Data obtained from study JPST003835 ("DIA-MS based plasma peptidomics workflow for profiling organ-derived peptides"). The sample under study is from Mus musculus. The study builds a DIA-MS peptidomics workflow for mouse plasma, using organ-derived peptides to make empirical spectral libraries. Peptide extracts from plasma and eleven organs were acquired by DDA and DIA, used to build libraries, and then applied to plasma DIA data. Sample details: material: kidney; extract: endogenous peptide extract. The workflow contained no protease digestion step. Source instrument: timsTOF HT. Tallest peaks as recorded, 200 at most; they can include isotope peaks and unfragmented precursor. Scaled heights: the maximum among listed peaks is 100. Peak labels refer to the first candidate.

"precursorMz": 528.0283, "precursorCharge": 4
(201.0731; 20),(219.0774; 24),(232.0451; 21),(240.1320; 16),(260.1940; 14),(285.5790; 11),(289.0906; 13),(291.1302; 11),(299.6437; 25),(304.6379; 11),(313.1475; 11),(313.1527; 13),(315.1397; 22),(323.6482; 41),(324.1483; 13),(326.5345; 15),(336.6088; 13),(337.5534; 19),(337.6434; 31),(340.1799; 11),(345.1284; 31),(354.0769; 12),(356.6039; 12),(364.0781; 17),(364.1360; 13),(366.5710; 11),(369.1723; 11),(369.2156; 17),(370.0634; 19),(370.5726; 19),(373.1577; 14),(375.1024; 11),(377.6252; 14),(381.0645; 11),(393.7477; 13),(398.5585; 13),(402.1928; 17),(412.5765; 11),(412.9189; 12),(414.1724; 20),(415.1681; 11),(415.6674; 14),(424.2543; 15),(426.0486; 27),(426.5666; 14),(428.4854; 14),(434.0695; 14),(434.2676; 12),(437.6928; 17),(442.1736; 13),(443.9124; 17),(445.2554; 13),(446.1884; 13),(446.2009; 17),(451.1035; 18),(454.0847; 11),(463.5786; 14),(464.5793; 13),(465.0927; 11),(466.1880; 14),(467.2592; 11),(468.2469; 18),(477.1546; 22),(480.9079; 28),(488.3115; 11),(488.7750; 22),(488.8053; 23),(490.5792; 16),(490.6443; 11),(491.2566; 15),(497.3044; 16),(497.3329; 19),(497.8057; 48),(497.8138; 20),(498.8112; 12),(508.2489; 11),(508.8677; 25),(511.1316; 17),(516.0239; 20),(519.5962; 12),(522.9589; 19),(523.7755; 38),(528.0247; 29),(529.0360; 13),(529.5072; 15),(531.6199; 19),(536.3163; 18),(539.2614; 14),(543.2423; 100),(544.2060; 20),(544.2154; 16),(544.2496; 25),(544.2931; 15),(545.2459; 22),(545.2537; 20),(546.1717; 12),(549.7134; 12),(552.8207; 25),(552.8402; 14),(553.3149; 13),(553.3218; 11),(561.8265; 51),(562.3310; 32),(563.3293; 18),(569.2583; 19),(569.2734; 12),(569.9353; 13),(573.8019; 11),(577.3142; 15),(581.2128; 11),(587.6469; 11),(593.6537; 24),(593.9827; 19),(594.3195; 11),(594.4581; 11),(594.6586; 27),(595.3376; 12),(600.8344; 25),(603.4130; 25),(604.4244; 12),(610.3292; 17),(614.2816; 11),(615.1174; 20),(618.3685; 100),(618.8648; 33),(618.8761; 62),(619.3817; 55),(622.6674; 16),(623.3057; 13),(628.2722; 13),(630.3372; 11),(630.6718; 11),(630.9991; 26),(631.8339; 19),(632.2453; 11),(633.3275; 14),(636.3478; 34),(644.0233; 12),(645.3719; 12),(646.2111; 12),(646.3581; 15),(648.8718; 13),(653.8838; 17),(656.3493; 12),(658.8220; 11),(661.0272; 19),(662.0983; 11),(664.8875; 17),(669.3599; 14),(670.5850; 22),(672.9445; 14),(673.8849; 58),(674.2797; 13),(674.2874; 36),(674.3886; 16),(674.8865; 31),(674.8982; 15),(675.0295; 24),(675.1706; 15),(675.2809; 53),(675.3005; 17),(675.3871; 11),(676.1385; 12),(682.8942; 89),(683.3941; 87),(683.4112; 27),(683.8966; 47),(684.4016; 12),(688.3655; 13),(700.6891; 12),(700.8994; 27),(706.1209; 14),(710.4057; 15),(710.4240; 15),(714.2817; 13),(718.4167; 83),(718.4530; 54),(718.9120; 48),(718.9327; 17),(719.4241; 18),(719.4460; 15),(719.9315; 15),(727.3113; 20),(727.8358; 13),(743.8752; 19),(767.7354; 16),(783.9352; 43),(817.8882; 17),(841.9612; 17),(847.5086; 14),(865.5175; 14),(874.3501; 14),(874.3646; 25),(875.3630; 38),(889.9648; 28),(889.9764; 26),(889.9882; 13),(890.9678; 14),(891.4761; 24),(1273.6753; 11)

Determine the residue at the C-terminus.
Lysine, written K.

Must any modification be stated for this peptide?
None.

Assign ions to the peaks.
260.19 is y(2), 313.15 is b(3)-H2O, 337.64 is b(6)²⁺, 373.16 is b(7)²⁺, 412.58 is y(10)³⁺, 415.17 is internal PDMA, 424.25 is y(7)-H2O²⁺, 437.69 is b(8)²⁺, 488.31 is y(8)-H2O²⁺, 488.81 is y(8)-NH3²⁺, 497.30 is y(8)²⁺, 522.96 is y(13)³⁺, 523.78 is precursor-NH3⁴⁺, 543.24 is b(5), 544.21 is internal PDMAE, 544.25 is b(5) isotope, 552.82 is y(9)-H2O²⁺, 553.31 is y(9)-NH3²⁺, 553.32 is y(9)-H2O²⁺ isotope, 561.83 is y(9)²⁺, 562.33 is y(9)²⁺ isotope, 593.65 is y(15)³⁺, 593.98 is y(15)³⁺ isotope, 594.32 is y(15)³⁺ 2nd isotope, 603.41 is y(5), 614.28 is b(11)-NH3²⁺, 618.37 is y(10)²⁺, 618.86 is y(10)²⁺ isotope, 636.35 is y(16)³⁺, 673.88 is y(11)-H2O²⁺, 674.29 is b(6), 674.39 is y(11)-H2O²⁺ isotope, 682.89 is y(11)²⁺, 683.39 is y(11)²⁺ isotope, 683.90 is y(11)²⁺ 2nd isotope, 684.40 is y(11)²⁺ 3rd isotope, 718.42 is y(12)²⁺, 718.45 is y(6), 718.91 is y(12)²⁺ isotope, 727.31 is b(7)-H2O, 783.94 is y(13)²⁺, 817.89 is b(14)²⁺, 847.51 is y(7)-H2O, 865.52 is y(7), 874.36 is b(8), 889.98 is y(15)²⁺

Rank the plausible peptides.
SDKPDMAEIEKFDKSKLK
Probability: 0.99